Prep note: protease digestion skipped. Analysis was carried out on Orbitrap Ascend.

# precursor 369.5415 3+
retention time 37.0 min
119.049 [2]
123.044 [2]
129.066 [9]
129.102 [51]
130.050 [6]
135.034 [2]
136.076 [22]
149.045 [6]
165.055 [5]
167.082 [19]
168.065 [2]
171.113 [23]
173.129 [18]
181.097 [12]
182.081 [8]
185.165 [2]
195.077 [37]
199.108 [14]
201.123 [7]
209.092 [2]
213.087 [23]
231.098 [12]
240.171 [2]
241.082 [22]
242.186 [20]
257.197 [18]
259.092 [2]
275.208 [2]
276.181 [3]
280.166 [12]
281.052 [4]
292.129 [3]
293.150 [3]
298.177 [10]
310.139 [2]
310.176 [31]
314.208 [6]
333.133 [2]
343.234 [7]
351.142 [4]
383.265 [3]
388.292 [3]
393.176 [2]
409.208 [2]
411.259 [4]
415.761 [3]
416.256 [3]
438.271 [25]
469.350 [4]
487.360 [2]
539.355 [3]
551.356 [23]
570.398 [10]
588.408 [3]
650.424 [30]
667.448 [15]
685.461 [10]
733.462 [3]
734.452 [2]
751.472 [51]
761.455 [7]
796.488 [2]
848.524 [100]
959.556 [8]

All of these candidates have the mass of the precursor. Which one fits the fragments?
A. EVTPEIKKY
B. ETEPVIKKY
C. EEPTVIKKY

C fits best. Matched b and y ions by option: 5 for A, 7 for B and 9 for C.

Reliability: firm
Labelled peaks: y1 = 182.081, y2 = 310.176, y3 = 438.271, y4 = 551.356, y4(2+) = 276.181, y5 = 650.424, y6 = 751.472, y7 = 848.524, b2 = 259.092, y2-NH3 = 293.150, y6-H2O = 733.462, y6-NH3 = 734.452, y7-H2O(2+) = 415.761, y7-NH3(2+) = 416.256, y8-H2O = 959.556, b2-H2O = 241.082, a2 = 231.098, int. PT-CO = 171.113, int. TV-CO = 173.129, int. PT-H2O = 181.097, int. PT = 199.108, int. TV = 201.123, int. IK = 242.186, int. KK = 257.197, int. PTV-H2O = 280.166, int. PTV = 298.177, int. TVI = 314.208, int. PTVI = 411.259, int. VIKK = 469.350, int. PTVIK = 539.355, int. PTVIKK = 667.448, immonium Y = 136.076